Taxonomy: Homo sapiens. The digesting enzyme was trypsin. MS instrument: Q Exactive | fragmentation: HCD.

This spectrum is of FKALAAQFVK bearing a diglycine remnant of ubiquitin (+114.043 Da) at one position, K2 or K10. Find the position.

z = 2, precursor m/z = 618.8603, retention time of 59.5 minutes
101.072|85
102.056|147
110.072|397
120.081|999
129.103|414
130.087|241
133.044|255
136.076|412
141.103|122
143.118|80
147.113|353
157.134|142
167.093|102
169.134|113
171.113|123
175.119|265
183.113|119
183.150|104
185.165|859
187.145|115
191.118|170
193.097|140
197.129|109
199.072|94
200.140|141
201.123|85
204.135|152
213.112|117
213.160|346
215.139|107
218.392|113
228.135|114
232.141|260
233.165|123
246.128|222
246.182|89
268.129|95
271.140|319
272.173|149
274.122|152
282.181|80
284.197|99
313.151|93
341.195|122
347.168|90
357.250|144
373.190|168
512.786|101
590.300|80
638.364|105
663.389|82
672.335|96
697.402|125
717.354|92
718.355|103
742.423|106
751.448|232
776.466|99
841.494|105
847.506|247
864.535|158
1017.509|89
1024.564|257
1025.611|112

The modification is on K2: FK[GG]ALAAQFVK. What is seen for y1 at 147.113, y7 at 776.466 and y8 at 847.506 fits K2 and does not fit K10.

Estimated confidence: 0.99
Ions assigned: Imm-Q at 101.072, Imm-F at 120.081, y1-H2O at 129.103, y1-NH3 at 130.087, y1 at 147.113, y2 at 246.182, b2-NH3 at 373.190, y6 at 663.389, y7 at 776.466, y8 at 847.506